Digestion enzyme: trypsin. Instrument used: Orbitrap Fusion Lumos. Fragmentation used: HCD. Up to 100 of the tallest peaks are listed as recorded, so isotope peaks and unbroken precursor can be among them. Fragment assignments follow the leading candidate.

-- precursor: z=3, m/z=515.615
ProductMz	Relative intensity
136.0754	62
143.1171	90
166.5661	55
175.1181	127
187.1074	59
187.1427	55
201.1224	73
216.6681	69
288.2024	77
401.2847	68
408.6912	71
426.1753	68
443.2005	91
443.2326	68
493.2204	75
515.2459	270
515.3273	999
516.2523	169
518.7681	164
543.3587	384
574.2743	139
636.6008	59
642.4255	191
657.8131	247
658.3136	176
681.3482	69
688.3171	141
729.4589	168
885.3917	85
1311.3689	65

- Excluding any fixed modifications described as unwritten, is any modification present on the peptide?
  No, none.

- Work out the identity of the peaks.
  175.1181 (y1 +R); 288.2024 (y2 +I); 401.2847 (y3 +I); 543.3587 (y5 +AA); 642.4255 (y6 +V); 729.4589 (y7 +S); 443.2326 (b4); 574.2743 (b5 +M); 688.3171 (b6 +N); 408.6912 (b7^2+ +Q); 885.3917 (b8-H2O); 443.2005 (b8-H2O^2+); 187.1074 (internal SV)

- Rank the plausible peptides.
  NRTAMNQSVAAIIR
Est. probability: 0.99
Other contenders: none found